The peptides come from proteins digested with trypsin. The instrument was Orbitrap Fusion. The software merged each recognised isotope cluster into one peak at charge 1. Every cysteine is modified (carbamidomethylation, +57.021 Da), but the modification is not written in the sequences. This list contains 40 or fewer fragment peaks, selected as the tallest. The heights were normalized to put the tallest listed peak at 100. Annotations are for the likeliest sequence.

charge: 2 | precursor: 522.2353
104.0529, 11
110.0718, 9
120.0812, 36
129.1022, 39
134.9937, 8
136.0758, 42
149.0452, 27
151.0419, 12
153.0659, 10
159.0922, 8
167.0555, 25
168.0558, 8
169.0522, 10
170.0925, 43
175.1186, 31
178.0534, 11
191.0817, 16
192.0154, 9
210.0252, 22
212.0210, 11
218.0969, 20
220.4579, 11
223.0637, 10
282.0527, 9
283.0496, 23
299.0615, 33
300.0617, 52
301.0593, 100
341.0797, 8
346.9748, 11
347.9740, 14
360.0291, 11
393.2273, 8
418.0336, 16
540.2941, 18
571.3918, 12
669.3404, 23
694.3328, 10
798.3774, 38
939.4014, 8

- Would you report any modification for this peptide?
  No modifications to list.

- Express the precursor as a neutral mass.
  That works out to 1042.456 Da: (m/z − 1.00728) × 2.

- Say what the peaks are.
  {"175.12": "y1 +R", "393.23": "y3 +FA", "540.29": "y4 +F", "669.34": "y5 +E", "798.38": "y6 +E", "218.10": "a2", "104.05": "imm(M)", "120.08": "imm(F)"}

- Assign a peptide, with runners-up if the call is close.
  NMEEFFAR
Est. probability: 0.99
Other candidates: n/a

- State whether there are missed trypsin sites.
  None present.

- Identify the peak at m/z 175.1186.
  m/z: 175.1186 | Ion: y1 | Description: the last residue (R), charge 1+

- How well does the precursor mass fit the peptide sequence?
  The error is +1.8 ppm, given a calculated m/z of 522.2344.